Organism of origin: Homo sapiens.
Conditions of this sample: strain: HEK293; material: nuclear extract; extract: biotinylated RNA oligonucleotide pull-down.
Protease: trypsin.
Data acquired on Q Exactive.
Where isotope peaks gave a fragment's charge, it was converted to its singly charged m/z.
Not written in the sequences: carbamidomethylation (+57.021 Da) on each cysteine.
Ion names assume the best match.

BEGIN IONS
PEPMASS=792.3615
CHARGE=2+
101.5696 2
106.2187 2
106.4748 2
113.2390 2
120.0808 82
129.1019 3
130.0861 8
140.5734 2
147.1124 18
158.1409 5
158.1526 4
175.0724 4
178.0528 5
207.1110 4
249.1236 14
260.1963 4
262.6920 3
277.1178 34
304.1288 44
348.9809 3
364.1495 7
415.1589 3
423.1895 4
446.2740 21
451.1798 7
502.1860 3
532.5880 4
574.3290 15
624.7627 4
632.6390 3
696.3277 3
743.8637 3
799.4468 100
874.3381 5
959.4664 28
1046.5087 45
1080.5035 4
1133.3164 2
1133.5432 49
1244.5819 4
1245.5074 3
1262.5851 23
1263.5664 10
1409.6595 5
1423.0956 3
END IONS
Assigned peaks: 120.0808 Imm-F | 129.1019 y1-18 | 130.0861 y1-17 | 147.1124 y1 | 175.0724 b2 | 249.1236 int. FE-28 | 260.1963 y2 | 277.1178 int. FE | 304.1288 b3-18 | 364.1495 int. SFE | 423.1895 a4 | 446.2740 y3 | 451.1798 b4 | 574.3290 y4 | 696.3277 y11-18^2 | 799.4468 y6 | 959.4664 y7 | 1046.5087 y8 | 1133.5432 y9 | 1244.5819 y10-18 | 1262.5851 y10 | 1409.6595 y11
Match: SSFESSCPQQWIK
Probability correct: 99%
Modifications: only the fixed ones
Monoisotopic mass: 1582.7086 Da
Precursor mass error: -0.1 ppm
Explained intensity: 87%
Cleavages seen: 10 of 12
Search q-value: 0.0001
Residues the ladder does not order: P8-Q9